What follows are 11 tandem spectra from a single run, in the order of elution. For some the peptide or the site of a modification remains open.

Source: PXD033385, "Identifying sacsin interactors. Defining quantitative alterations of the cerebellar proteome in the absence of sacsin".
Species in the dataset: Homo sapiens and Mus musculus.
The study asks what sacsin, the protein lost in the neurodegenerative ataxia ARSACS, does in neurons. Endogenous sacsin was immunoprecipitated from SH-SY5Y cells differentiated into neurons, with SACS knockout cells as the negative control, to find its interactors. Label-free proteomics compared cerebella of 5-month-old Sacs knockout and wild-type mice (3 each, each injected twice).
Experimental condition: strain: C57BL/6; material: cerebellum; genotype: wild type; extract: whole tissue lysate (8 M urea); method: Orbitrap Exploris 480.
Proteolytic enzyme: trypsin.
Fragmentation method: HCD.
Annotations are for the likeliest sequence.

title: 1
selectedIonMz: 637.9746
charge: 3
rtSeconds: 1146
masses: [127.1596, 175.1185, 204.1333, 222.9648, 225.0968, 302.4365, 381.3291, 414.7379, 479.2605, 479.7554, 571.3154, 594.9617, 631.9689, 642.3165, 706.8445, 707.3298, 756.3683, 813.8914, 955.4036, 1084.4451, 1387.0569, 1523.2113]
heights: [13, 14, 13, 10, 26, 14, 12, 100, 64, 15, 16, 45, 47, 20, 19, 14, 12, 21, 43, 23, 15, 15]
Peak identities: 175.12 -> y1 | 414.74 -> y7^2+ | 479.26 -> y8^2+ | 594.96 -> y15^3+ | 631.97 -> p-H2O^3+ | 642.32 -> y11^2+ | 706.84 -> y12^2+ | 756.37 -> y13^2+ | 813.89 -> y14^2+ | 955.40 -> b8 | 1084.45 -> b9
Candidates:
- ERDVENPDEPREGITR | 90%

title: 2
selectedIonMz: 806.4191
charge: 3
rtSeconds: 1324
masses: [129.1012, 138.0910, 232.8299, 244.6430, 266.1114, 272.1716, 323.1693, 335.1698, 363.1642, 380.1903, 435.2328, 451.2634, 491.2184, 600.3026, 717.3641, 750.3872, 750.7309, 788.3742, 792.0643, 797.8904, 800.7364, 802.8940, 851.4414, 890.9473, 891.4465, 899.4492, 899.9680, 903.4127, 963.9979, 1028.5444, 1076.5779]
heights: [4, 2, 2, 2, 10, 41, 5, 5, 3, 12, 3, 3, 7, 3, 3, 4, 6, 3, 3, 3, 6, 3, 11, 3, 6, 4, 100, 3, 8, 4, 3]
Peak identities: 266.11 -> b3 | 272.17 -> y2 | 323.17 -> int PPQ | 335.17 -> a4 | 363.16 -> b4 | 380.19 -> int GPPQ | 451.26 -> int PPQK | 491.22 -> b5 | 717.36 -> y15-NH3^2+ | 800.74 -> p-NH3^3+ | 851.44 -> y18^2+ | 890.95 -> y19-H2O^2+ | 891.45 -> y19-NH3^2+ | 899.97 -> y19^2+ | 964.00 -> y20^2+ | 1076.58 -> y22^2+
Candidates:
- (-17.03)-QGPPQKPPGPAGPTRQASQAGPGPR | 90%

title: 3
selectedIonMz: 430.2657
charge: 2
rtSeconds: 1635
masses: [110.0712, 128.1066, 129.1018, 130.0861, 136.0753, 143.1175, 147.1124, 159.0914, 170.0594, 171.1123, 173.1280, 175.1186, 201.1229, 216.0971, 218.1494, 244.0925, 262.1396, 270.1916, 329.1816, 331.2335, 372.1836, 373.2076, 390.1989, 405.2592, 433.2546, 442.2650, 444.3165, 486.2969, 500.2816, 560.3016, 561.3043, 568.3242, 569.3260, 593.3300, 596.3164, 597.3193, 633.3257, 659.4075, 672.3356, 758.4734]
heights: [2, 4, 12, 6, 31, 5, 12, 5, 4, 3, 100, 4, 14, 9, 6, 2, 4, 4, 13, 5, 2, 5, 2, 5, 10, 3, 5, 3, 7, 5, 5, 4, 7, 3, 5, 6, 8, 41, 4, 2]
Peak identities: 129.10 -> y1-H2O | 130.09 -> y1-NH3 | 147.11 -> y1 | 173.13 -> a2 | 201.12 -> b2 | 216.10 -> int SQ | 218.15 -> y2 | 329.18 -> int SQL | 331.23 -> y3 | 442.27 -> int SQLL | 444.32 -> y4 | 659.41 -> y6 | 758.47 -> y7
Candidates:
- TVSQLLAK | 99%

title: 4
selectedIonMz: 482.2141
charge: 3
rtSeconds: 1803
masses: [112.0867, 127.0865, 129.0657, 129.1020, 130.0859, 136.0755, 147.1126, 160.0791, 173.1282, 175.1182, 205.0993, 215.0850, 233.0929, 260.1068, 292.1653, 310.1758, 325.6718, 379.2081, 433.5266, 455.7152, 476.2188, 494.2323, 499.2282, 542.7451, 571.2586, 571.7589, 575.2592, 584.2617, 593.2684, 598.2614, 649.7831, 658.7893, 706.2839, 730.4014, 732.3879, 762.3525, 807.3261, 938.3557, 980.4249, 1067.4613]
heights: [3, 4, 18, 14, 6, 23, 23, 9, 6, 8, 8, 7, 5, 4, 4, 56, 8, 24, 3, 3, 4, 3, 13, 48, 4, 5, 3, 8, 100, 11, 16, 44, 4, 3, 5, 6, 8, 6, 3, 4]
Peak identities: 112.09 -> imm. R-NH3 | 129.07 -> b2 | 175.12 -> y1 | 205.10 -> int MT-CO | 215.09 -> int MT-H2O | 233.09 -> int MT | 260.11 -> b3 | 325.67 -> y5^2+ | 379.21 -> y3 | 455.72 -> y7^2+ | 494.23 -> y4 | 499.23 -> y8^2+ | 542.75 -> y9^2+ | 584.26 -> y10-H2O^2+ | 593.27 -> y10^2+ | 649.78 -> y11-H2O^2+ | 658.79 -> y11^2+ | 762.35 -> y6-NH3 | 980.42 -> y8-NH3 | 1067.46 -> y9-NH3
Candidates:
- GAMTSSMERDFGR | 99%

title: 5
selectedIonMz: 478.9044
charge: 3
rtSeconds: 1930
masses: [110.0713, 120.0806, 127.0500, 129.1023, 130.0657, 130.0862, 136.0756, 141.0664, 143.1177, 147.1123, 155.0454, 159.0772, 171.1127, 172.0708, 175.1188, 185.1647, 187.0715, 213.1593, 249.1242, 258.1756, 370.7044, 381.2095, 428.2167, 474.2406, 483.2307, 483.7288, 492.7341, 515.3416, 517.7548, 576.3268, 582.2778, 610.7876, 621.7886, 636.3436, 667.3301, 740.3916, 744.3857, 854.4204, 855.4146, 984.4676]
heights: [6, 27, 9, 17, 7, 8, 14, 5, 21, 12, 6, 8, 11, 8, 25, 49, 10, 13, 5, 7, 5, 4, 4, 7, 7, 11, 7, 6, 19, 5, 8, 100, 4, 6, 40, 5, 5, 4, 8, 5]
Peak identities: 129.10 -> y1-H2O | 130.09 -> y1-NH3 | 147.11 -> y1 | 159.08 -> a2 | 187.07 -> b2
Candidates:
- ADNNSLDRIMASK | 60%

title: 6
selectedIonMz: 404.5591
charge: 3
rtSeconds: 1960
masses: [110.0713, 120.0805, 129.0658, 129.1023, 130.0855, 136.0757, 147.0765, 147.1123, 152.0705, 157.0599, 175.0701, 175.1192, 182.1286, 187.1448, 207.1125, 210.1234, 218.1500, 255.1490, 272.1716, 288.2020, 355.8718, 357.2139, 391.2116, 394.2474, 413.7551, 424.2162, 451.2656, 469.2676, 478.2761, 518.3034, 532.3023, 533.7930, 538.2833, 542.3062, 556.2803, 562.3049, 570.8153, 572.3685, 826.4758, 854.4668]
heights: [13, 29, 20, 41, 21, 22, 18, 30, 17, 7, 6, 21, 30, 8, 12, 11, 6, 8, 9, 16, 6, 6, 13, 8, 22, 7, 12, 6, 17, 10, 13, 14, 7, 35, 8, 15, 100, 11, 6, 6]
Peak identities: 129.07 -> b2 | 175.12 -> y1 | 272.17 -> y2 | 357.21 -> y5^2+ | 413.76 -> y6^2+ | 469.27 -> y7-H2O^2+ | 478.28 -> y7^2+ | 533.79 -> y8-NH3^2+ | 542.31 -> y8^2+ | 562.30 -> y9-NH3^2+ | 570.82 -> y9^2+
Candidates:
- AGQELRVWPR | 99%

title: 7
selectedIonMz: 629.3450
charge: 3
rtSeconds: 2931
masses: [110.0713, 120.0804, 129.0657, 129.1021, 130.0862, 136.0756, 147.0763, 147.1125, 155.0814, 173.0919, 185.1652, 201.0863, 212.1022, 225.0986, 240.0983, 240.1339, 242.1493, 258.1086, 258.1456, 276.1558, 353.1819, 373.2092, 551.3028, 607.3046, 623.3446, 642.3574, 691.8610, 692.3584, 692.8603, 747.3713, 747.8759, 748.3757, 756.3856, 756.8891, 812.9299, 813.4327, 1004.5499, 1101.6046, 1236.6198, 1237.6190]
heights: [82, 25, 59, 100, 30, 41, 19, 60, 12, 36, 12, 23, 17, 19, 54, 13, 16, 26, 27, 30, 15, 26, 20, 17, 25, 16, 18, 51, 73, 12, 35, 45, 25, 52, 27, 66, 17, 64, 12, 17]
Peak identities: 110.07 -> imm. H | 120.08 -> imm. F | 212.10 -> int PGG | 225.10 -> b2 | 242.15 -> int GAL | 373.21 -> y6-NH3^2+ | 551.30 -> y11^2+ | 623.34 -> p-H2O^3+ | 1004.55 -> y10 | 1101.60 -> y11
Candidates:
- HSLFATKPGGGALVFREV | 60%
- ATRVSLQGRGENNELLK picked at isotope +1 | 20%
More than one peptide fits the precursor and some of the fragments.

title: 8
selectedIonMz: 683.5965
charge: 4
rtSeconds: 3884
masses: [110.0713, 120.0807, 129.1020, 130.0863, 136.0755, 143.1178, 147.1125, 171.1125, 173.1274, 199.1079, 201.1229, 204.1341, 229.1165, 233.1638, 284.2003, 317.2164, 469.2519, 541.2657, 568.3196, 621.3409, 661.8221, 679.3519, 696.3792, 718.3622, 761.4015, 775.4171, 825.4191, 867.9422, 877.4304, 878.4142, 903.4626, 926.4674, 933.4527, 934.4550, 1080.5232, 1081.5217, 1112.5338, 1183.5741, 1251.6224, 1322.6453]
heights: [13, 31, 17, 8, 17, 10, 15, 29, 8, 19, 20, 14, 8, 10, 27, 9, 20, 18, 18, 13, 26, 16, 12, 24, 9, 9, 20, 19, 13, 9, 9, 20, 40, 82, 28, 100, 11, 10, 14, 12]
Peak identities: 110.07 -> imm. H | 129.10 -> y1-H2O | 130.09 -> y1-NH3 | 136.08 -> imm. Y | 147.11 -> y1 | 171.11 -> a2 | 199.11 -> b2 | 469.25 -> y4 | 568.32 -> y5 | 661.82 -> b11^2+ | 679.35 -> p-NH3^4+ | 696.38 -> y6 | 718.36 -> b12^2+ | 825.42 -> y7 | 867.94 -> b15^2+ | 903.46 -> b16^2+ | 926.47 -> y8 | 1112.53 -> y10 | 1183.57 -> y11 | 1322.65 -> b11
Candidates:
- PTVEELYRNYGILADATEQVGQHK | 99%
Further peaks fit a co-eluting peptide: LGIFGDTEDVLGK/2 at m/z 682.36, with 204.13 -> y2 | 317.22 -> y3 | 761.40 -> y7 | 933.45 -> y9 | 1080.52 -> y10

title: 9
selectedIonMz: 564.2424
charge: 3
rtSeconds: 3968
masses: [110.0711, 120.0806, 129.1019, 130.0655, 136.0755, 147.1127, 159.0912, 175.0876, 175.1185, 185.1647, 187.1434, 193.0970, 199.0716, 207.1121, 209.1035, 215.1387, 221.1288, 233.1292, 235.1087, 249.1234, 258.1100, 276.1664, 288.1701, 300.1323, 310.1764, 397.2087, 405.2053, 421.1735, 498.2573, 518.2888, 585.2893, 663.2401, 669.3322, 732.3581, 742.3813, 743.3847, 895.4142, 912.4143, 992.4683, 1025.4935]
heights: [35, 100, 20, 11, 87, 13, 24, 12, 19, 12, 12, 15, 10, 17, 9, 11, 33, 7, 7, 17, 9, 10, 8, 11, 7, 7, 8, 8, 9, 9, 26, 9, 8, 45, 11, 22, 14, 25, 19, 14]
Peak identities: 120.08 -> imm. F | 129.10 -> y1-H2O | 136.08 -> imm. Y | 147.11 -> y1 | 199.07 -> b2-H2O | 207.11 -> int SF-CO | 235.11 -> int SF | 310.18 -> y2 | 397.21 -> y3 | 421.17 -> b4 | 498.26 -> y4 | 585.29 -> y5 | 732.36 -> y6 | 895.41 -> y7 | 992.47 -> y8
Candidates:
- (+42.01)-SSFGYDPYFSTSYK | 90%

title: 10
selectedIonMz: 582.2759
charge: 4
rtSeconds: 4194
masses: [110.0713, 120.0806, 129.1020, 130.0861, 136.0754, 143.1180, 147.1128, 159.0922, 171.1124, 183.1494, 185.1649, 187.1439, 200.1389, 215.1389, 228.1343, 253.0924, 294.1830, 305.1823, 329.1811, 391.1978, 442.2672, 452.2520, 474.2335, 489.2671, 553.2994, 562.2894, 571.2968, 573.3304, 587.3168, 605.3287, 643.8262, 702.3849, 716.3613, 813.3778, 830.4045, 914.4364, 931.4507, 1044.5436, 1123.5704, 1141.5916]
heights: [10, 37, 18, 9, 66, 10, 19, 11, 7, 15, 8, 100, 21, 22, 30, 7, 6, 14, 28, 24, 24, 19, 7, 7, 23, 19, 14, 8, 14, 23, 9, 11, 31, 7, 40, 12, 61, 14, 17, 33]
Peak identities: 129.10 -> y1-H2O | 130.09 -> y1-NH3 | 136.08 -> imm. Y | 147.11 -> y1 | 159.09 -> imm. W | 185.16 -> a2 | 489.27 -> y4 | 1044.54 -> b8-H2O
Candidates:
- LVQYLREC(+57.02)EDVMDWINDK | 60%
Further peaks fit a co-eluting peptide: TINLYPLTNYTFGTK/3 at m/z 582.64, with 215.14 -> b2 | 305.18 -> y3 | 329.18 -> b3 | 442.27 -> b4 | 452.25 -> y4 | 553.30 -> y5 | 605.33 -> b5 | 702.38 -> b6 | 716.36 -> y6 | 830.40 -> y7 | 931.45 -> y8 | 1141.59 -> y10

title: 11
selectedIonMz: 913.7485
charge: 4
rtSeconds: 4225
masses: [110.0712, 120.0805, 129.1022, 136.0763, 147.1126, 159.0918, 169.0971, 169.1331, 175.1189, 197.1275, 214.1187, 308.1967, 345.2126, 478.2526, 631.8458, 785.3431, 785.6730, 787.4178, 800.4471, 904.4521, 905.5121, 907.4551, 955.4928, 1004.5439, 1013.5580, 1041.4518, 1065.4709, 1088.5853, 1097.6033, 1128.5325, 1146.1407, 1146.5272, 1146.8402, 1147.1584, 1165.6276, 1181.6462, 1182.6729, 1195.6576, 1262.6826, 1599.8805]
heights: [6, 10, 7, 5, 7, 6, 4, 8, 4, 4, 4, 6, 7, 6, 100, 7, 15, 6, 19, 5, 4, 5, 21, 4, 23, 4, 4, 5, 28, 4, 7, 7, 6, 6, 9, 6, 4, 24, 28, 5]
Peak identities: 120.08 -> imm. F | 169.10 -> int PA | 169.13 -> int PV-CO | 175.12 -> y1 | 197.13 -> int PV | 308.20 -> int PPI | 478.25 -> y8^2+ | 631.85 -> y11^2+ | 800.45 -> b15^2+ | 905.51 -> b17^2+ | 955.49 -> y8 | 1004.54 -> b19-H2O^2+ | 1013.56 -> b19^2+ | 1088.59 -> b21-H2O^2+ | 1097.60 -> b21^2+ | 1146.14 -> b22^2+ | 1165.63 -> y10 | 1195.66 -> b23^2+ | 1262.68 -> y11 | 1599.88 -> b15
Candidates:
- KPASGTLDVSLNRFIPLSEPAPVPPIPNEQQLAR | 90%